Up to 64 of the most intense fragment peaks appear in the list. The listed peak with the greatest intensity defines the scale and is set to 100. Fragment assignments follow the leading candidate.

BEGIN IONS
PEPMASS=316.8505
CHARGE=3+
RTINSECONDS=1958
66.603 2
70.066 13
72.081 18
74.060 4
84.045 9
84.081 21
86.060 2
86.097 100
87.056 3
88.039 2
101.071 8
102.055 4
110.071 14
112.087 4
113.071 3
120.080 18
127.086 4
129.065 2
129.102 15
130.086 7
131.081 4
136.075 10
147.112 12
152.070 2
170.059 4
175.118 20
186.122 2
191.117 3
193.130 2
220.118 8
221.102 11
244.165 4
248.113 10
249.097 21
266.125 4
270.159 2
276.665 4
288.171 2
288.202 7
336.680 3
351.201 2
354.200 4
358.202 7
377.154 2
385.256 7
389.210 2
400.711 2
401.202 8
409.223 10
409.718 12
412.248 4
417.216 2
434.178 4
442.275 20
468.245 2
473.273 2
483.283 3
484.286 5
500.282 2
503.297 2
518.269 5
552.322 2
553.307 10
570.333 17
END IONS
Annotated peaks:
175.118,y1 +R
288.202,y2 +L
385.256,y3 +P
193.130,y3^2
442.275,y4 +G
570.333,y5 +Q
354.200,y6^2 +H
553.307,y5-NH3
409.718,y7-NH3^2
266.125,int(QH)
70.066,imm. P
84.045,imm. Q-NH3
86.097,imm. L/I
101.071,imm. Q
110.071,imm. H
112.087,imm. R-NH3
Putative peptide: LQHQGPLR, very high
PTMs: none; Molecular formula: C41H69N15O11; Bond coverage: 6 of 7; Protein's organism: Saccharomyces cerevisiae; Observed mass: 947.530 Da; Order taken from the database: L1-Q2

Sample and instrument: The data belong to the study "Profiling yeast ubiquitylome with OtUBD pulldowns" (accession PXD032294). Biological source: Saccharomyces cerevisiae. Sample details: material: whole cell lysate, affinity pulldown eluate; medium: YPD; time: mid-exponential phase. Digestion: trypsin. Acquisition was done on Q Exactive.